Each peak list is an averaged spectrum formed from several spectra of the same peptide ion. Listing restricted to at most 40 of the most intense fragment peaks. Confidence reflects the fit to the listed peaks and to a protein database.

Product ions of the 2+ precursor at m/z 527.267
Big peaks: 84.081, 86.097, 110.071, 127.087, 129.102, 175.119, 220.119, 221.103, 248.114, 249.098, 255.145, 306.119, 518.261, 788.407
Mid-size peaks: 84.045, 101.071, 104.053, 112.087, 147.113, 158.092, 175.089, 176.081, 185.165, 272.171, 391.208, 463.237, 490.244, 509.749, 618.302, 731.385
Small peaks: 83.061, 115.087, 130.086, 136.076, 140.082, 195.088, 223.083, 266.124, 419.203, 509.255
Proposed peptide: QHGLQSMPR (0.99)
Modified residues: none
Theoretical neutral mass: 1052.5185 Da
Explained intensity: 64%
Bond coverage: 7 of 8
Fragment annotation: {"Imm-Q-NH3": 84.05, "Imm-L/I": 86.10, "a1": 101.07, "Imm-M": 104.05, "Imm-H": 110.07, "Imm-R-NH3": 112.09, "y1-NH3": 158.09, "y1": 175.12, "internal HG": 195.09, "b2-H2O": 248.11, "b2-NH3": 249.10, "y2-NH3": 255.15, "b2": 266.12, "y2": 272.17, "b3-NH3": 306.12, "b4-NH3": 419.20, "y8^2+": 463.24, "y4": 490.24, "parent-H2O^2+": 518.26, "y5": 618.30, "y6": 731.39, "y7": 788.41}

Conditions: The sample derives from Escherichia coli. Fragmentation: HCD.